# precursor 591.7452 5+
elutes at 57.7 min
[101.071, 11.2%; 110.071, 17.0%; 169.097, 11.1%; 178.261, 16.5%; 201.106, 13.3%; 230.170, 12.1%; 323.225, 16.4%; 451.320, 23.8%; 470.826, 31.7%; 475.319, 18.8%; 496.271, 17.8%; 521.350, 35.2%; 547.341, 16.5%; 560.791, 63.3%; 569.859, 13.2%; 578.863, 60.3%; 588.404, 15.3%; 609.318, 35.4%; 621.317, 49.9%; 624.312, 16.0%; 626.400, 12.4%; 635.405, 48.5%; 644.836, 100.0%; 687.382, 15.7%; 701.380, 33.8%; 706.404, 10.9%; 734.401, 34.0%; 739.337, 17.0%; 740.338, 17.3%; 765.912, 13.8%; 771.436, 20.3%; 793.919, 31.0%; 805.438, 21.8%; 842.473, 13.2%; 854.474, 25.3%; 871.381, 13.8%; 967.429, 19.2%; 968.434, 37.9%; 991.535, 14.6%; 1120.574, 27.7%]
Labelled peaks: 451.320 y1, 470.826 y3(2+), 521.350 y4(2+), 578.863 y5(2+), 635.405 y6(2+), 854.474 b8, 991.535 b9, 496.271 b9(2+), 1120.574 b10, 560.791 b10(2+), 609.318 b11(2+), 644.836 b12(2+), 701.380 b13(2+), 793.919 b15(2+), 569.859 y5-H2O(2+), 626.400 y6-H2O(2+), 169.097 PA internal, 706.404 DTGK(tmtpro) internal, 101.071 Imm-Q, 110.071 Imm-H
ID: RLEAELAAHEPAIQGVLDTGK(tmtpro)K(tmtpro)
How sure: secure
Mods: a TMTpro tag on K21 and a TMTpro tag on K22
Theoretical neutral mass: 2953.6846 Da
Intensity explained: 61%
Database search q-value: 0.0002
Protein's organism: Mus musculus
Order not shown by the fragments: R1-A8, Q14-G15, G20-K21

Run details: The sample originates from Mus musculus. Experimental condition: material: heart. Protease used: trypsin. The measurements used Orbitrap Fusion Lumos as the mass spectrometer and HCD for fragmentation.